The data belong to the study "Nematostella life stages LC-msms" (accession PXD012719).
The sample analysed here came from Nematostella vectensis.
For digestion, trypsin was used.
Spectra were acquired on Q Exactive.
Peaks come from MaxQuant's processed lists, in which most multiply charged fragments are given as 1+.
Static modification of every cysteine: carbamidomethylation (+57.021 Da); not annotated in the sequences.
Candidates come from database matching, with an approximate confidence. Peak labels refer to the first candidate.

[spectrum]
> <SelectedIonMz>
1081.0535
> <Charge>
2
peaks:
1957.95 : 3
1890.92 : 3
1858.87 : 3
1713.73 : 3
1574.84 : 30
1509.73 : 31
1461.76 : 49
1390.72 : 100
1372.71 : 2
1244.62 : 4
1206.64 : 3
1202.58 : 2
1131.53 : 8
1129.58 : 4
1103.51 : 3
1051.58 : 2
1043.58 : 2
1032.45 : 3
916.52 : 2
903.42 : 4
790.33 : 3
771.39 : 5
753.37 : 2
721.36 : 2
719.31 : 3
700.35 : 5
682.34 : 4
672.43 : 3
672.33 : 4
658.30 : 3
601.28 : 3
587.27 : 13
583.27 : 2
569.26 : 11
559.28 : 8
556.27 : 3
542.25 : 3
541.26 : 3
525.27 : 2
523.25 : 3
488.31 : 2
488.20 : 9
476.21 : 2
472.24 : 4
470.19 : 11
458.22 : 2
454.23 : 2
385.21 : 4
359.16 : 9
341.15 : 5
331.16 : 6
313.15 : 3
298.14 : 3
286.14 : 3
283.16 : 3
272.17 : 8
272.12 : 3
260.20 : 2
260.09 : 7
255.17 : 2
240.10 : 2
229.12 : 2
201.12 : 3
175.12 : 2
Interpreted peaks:
y2	260.20
y4	488.31
y6	672.43
y9	1043.58
y10	1206.64
y12	1390.72
y13	1461.76
y14	1574.84
b2	229.12
b5	488.20
b6	587.27
b7	700.35
b8	771.39
y12-H2O	1372.71
b3-H2O	298.14
b5-H2O	470.19
b6-H2O	569.26
b7-H2O	682.34
b8-H2O	753.37
a2	201.12
a6	559.28
int. SDG	260.09
int. DGV	272.12
int. VSDG	359.16
int. DGVI	385.21
int. PSYQ	476.21
Leading candidate: EVSDGVIAPSYQNEALEVLK, confident
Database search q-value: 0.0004 | Source protein: Bifunctional purine biosynthesis protein ATIC (NEMVEDRAFT_v1g170139, A7SFU6) | Residues: 339-358 | Species: Nematostella vectensis